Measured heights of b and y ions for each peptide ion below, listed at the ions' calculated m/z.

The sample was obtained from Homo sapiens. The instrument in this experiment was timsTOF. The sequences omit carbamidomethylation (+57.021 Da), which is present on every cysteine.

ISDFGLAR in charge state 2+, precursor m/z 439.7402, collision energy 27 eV
m/z=416.262 | RelativeIntensity=867 | assignment=y4
m/z=520.240 | RelativeIntensity=867 | assignment=b5
m/z=563.330 | RelativeIntensity=999 | assignment=y5
m/z=678.357 | RelativeIntensity=415 | assignment=y6
m/z=704.361 | RelativeIntensity=933 | assignment=b7
m/z=765.389 | RelativeIntensity=613 | assignment=y7

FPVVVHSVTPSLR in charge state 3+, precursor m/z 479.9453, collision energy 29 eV
m/z=443.265 | RelativeIntensity=457 | assignment=b4
m/z=448.751 | RelativeIntensity=999 | assignment=y8++
m/z=472.288 | RelativeIntensity=689 | assignment=y4
m/z=547.819 | RelativeIntensity=605 | assignment=y10++
m/z=573.336 | RelativeIntensity=373 | assignment=y5
m/z=597.354 | RelativeIntensity=225 | assignment=y11++
m/z=632.358 | RelativeIntensity=514 | assignment=b12++
m/z=645.880 | RelativeIntensity=471 | assignment=y12++
m/z=672.404 | RelativeIntensity=506 | assignment=y6
m/z=759.436 | RelativeIntensity=352 | assignment=y7
m/z=896.495 | RelativeIntensity=528 | assignment=y8
m/z=966.541 | RelativeIntensity=570 | assignment=b9
m/z=995.563 | RelativeIntensity=394 | assignment=y9

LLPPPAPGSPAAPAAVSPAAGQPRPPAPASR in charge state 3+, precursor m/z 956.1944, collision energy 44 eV
m/z=518.334 | RelativeIntensity=999 | assignment=b5
m/z=589.371 | RelativeIntensity=636 | assignment=b6
m/z=695.383 | RelativeIntensity=289 | assignment=y7
m/z=830.477 | RelativeIntensity=388 | assignment=b9
m/z=1019.053 | RelativeIntensity=917 | assignment=y22++
m/z=1062.569 | RelativeIntensity=231 | assignment=y23++
m/z=1091.080 | RelativeIntensity=991 | assignment=y24++
m/z=1139.606 | RelativeIntensity=388 | assignment=y25++
m/z=1175.125 | RelativeIntensity=743 | assignment=y26++
m/z=1223.651 | RelativeIntensity=479 | assignment=y27++
m/z=1272.177 | RelativeIntensity=669 | assignment=y28++

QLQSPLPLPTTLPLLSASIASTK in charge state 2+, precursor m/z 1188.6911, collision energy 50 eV
m/z=370.208 | RelativeIntensity=616 | assignment=b3
m/z=406.230 | RelativeIntensity=486 | assignment=y4
m/z=457.241 | RelativeIntensity=999 | assignment=b4
m/z=519.314 | RelativeIntensity=523 | assignment=y5
m/z=554.293 | RelativeIntensity=756 | assignment=b5
m/z=606.346 | RelativeIntensity=971 | assignment=y6
m/z=667.377 | RelativeIntensity=271 | assignment=b6
m/z=764.415 | RelativeIntensity=719 | assignment=y8
m/z=764.430 | RelativeIntensity=243 | assignment=b7
m/z=877.499 | RelativeIntensity=271 | assignment=y9
m/z=877.514 | RelativeIntensity=355 | assignment=b8
m/z=974.567 | RelativeIntensity=570 | assignment=b9

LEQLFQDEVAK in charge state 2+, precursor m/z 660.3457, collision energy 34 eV
m/z=218.150 | RelativeIntensity=54 | assignment=y2
m/z=243.134 | RelativeIntensity=153 | assignment=b2
m/z=317.218 | RelativeIntensity=223 | assignment=y3
m/z=371.193 | RelativeIntensity=999 | assignment=b3
m/z=446.261 | RelativeIntensity=70 | assignment=y4
m/z=484.277 | RelativeIntensity=238 | assignment=b4
m/z=561.288 | RelativeIntensity=484 | assignment=y5
m/z=631.345 | RelativeIntensity=98 | assignment=b5
m/z=689.346 | RelativeIntensity=522 | assignment=y6
m/z=759.404 | RelativeIntensity=93 | assignment=b6
m/z=836.415 | RelativeIntensity=619 | assignment=y7
m/z=874.430 | RelativeIntensity=113 | assignment=b7
m/z=949.499 | RelativeIntensity=694 | assignment=y8
m/z=1003.473 | RelativeIntensity=117 | assignment=b8
m/z=1077.557 | RelativeIntensity=383 | assignment=y9
m/z=1206.600 | RelativeIntensity=65 | assignment=y10

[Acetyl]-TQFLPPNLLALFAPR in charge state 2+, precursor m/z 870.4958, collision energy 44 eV
m/z=272.124 | RelativeIntensity=224 | assignment=b2
m/z=272.172 | RelativeIntensity=278 | assignment=y2
m/z=343.209 | RelativeIntensity=232 | assignment=y3
m/z=419.193 | RelativeIntensity=999 | assignment=b3
m/z=490.277 | RelativeIntensity=213 | assignment=y4
m/z=532.277 | RelativeIntensity=328 | assignment=b4
m/z=603.361 | RelativeIntensity=350 | assignment=y5
m/z=674.398 | RelativeIntensity=85 | assignment=y6
m/z=787.482 | RelativeIntensity=70 | assignment=y7
m/z=953.509 | RelativeIntensity=76 | assignment=b8
m/z=1014.609 | RelativeIntensity=261 | assignment=y9
m/z=1111.662 | RelativeIntensity=213 | assignment=y10
m/z=1208.715 | RelativeIntensity=699 | assignment=y11
m/z=1321.799 | RelativeIntensity=378 | assignment=y12

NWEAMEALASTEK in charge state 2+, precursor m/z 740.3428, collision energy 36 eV
m/z=301.130 | RelativeIntensity=714 | assignment=b2
m/z=377.203 | RelativeIntensity=298 | assignment=y3
m/z=430.172 | RelativeIntensity=415 | assignment=b3
m/z=464.235 | RelativeIntensity=999 | assignment=y4
m/z=501.209 | RelativeIntensity=389 | assignment=b4
m/z=535.272 | RelativeIntensity=571 | assignment=y5
m/z=648.356 | RelativeIntensity=311 | assignment=y6
m/z=719.393 | RelativeIntensity=370 | assignment=y7
m/z=761.292 | RelativeIntensity=383 | assignment=b6
m/z=832.329 | RelativeIntensity=376 | assignment=b7
m/z=848.436 | RelativeIntensity=441 | assignment=y8
m/z=979.477 | RelativeIntensity=551 | assignment=y9
m/z=1050.514 | RelativeIntensity=435 | assignment=y10
m/z=1179.556 | RelativeIntensity=487 | assignment=y11

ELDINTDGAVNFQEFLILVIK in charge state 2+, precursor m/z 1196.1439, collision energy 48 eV
m/z=472.349 | RelativeIntensity=656 | assignment=y4
m/z=585.288 | RelativeIntensity=500 | assignment=b5
m/z=585.433 | RelativeIntensity=558 | assignment=y5
m/z=686.336 | RelativeIntensity=617 | assignment=b6
m/z=929.421 | RelativeIntensity=999 | assignment=b9
m/z=1028.490 | RelativeIntensity=421 | assignment=b10
m/z=1102.687 | RelativeIntensity=852 | assignment=y9
m/z=1142.532 | RelativeIntensity=450 | assignment=b11
m/z=1363.798 | RelativeIntensity=920 | assignment=y11
m/z=1462.867 | RelativeIntensity=607 | assignment=y12
m/z=1546.702 | RelativeIntensity=255 | assignment=b14

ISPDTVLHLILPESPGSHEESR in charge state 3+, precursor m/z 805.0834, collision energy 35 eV
m/z=262.151 | RelativeIntensity=247 | assignment=y2
m/z=449.704 | RelativeIntensity=521 | assignment=y8++
m/z=488.777 | RelativeIntensity=526 | assignment=b9++
m/z=493.220 | RelativeIntensity=258 | assignment=y9++
m/z=601.861 | RelativeIntensity=483 | assignment=b11++
m/z=606.268 | RelativeIntensity=999 | assignment=y11++
m/z=613.319 | RelativeIntensity=258 | assignment=b6
m/z=657.295 | RelativeIntensity=247 | assignment=y5
m/z=662.810 | RelativeIntensity=569 | assignment=y12++
m/z=714.909 | RelativeIntensity=908 | assignment=b13++
m/z=719.352 | RelativeIntensity=349 | assignment=y13++
m/z=726.403 | RelativeIntensity=322 | assignment=b7
m/z=744.327 | RelativeIntensity=381 | assignment=y6
m/z=758.424 | RelativeIntensity=505 | assignment=b14++
m/z=801.349 | RelativeIntensity=252 | assignment=y7
m/z=844.424 | RelativeIntensity=591 | assignment=y15++
m/z=898.401 | RelativeIntensity=156 | assignment=y8
m/z=900.966 | RelativeIntensity=639 | assignment=y16++
m/z=947.507 | RelativeIntensity=881 | assignment=b18++
m/z=976.546 | RelativeIntensity=247 | assignment=b9
m/z=985.433 | RelativeIntensity=430 | assignment=y9
m/z=1012.028 | RelativeIntensity=607 | assignment=b19++
m/z=1058.537 | RelativeIntensity=440 | assignment=y19++
m/z=1089.630 | RelativeIntensity=370 | assignment=b10
m/z=1107.063 | RelativeIntensity=779 | assignment=y20++
m/z=1114.476 | RelativeIntensity=392 | assignment=y10
m/z=1150.579 | RelativeIntensity=660 | assignment=y21++
m/z=1202.714 | RelativeIntensity=660 | assignment=b11
m/z=1211.529 | RelativeIntensity=381 | assignment=y11
m/z=1324.613 | RelativeIntensity=183 | assignment=y12
m/z=1428.810 | RelativeIntensity=172 | assignment=b13
m/z=1515.842 | RelativeIntensity=387 | assignment=b14

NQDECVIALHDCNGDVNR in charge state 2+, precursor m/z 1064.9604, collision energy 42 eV
m/z=388.230 | RelativeIntensity=381 | assignment=y3
m/z=487.178 | RelativeIntensity=999 | assignment=b4
m/z=746.277 | RelativeIntensity=457 | assignment=b6
m/z=834.352 | RelativeIntensity=372 | assignment=y7
m/z=930.399 | RelativeIntensity=525 | assignment=b8
m/z=949.379 | RelativeIntensity=390 | assignment=y8
m/z=1043.483 | RelativeIntensity=406 | assignment=b9
m/z=1086.438 | RelativeIntensity=423 | assignment=y9
m/z=1180.542 | RelativeIntensity=262 | assignment=b10
m/z=1295.568 | RelativeIntensity=508 | assignment=b11
m/z=1383.643 | RelativeIntensity=372 | assignment=y12

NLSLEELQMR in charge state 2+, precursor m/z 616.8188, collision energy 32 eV
m/z=306.159 | RelativeIntensity=483 | assignment=y2
m/z=315.166 | RelativeIntensity=354 | assignment=b3
m/z=547.302 | RelativeIntensity=870 | assignment=y4
m/z=676.345 | RelativeIntensity=838 | assignment=y5
m/z=686.336 | RelativeIntensity=467 | assignment=b6
m/z=799.420 | RelativeIntensity=999 | assignment=b7
m/z=805.387 | RelativeIntensity=572 | assignment=y6
m/z=918.471 | RelativeIntensity=677 | assignment=y7
m/z=1005.503 | RelativeIntensity=435 | assignment=y8

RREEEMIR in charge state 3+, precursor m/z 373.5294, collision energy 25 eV
m/z=286.151 | RelativeIntensity=485 | assignment=b4++
m/z=288.203 | RelativeIntensity=429 | assignment=y2
m/z=313.210 | RelativeIntensity=322 | assignment=b2
m/z=350.672 | RelativeIntensity=549 | assignment=b5++
m/z=416.193 | RelativeIntensity=549 | assignment=b6++
m/z=419.243 | RelativeIntensity=999 | assignment=y3
m/z=472.735 | RelativeIntensity=262 | assignment=b7++
m/z=481.740 | RelativeIntensity=446 | assignment=y7++
m/z=548.286 | RelativeIntensity=485 | assignment=y4
m/z=571.295 | RelativeIntensity=354 | assignment=b4
m/z=677.329 | RelativeIntensity=276 | assignment=y5
m/z=700.337 | RelativeIntensity=347 | assignment=b5
m/z=806.371 | RelativeIntensity=280 | assignment=y6
m/z=831.378 | RelativeIntensity=365 | assignment=b6

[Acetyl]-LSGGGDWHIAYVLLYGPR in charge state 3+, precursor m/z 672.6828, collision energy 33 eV
m/z=243.134 | RelativeIntensity=430 | assignment=b2
m/z=300.155 | RelativeIntensity=238 | assignment=b3
m/z=329.193 | RelativeIntensity=142 | assignment=y3
m/z=426.685 | RelativeIntensity=396 | assignment=b8++
m/z=483.227 | RelativeIntensity=369 | assignment=b9++
m/z=492.257 | RelativeIntensity=434 | assignment=y4
m/z=518.746 | RelativeIntensity=634 | assignment=b10++
m/z=526.300 | RelativeIntensity=192 | assignment=y9++
m/z=529.225 | RelativeIntensity=288 | assignment=b6
m/z=600.278 | RelativeIntensity=519 | assignment=b11++
m/z=605.341 | RelativeIntensity=223 | assignment=y5
m/z=649.812 | RelativeIntensity=419 | assignment=b12++
m/z=651.372 | RelativeIntensity=596 | assignment=y11++
m/z=706.354 | RelativeIntensity=280 | assignment=b13++
m/z=718.425 | RelativeIntensity=315 | assignment=y6
m/z=762.896 | RelativeIntensity=223 | assignment=b14++
m/z=817.493 | RelativeIntensity=311 | assignment=y7
m/z=830.436 | RelativeIntensity=457 | assignment=y14++
m/z=852.363 | RelativeIntensity=150 | assignment=b8
m/z=858.946 | RelativeIntensity=258 | assignment=y15++
m/z=887.457 | RelativeIntensity=999 | assignment=y16++
m/z=930.973 | RelativeIntensity=377 | assignment=y17++
m/z=980.556 | RelativeIntensity=280 | assignment=y8
m/z=1036.485 | RelativeIntensity=181 | assignment=b10
m/z=1051.594 | RelativeIntensity=169 | assignment=y9
m/z=1164.678 | RelativeIntensity=192 | assignment=y10
m/z=1199.548 | RelativeIntensity=338 | assignment=b11
m/z=1301.736 | RelativeIntensity=215 | assignment=y11
m/z=1411.700 | RelativeIntensity=131 | assignment=b13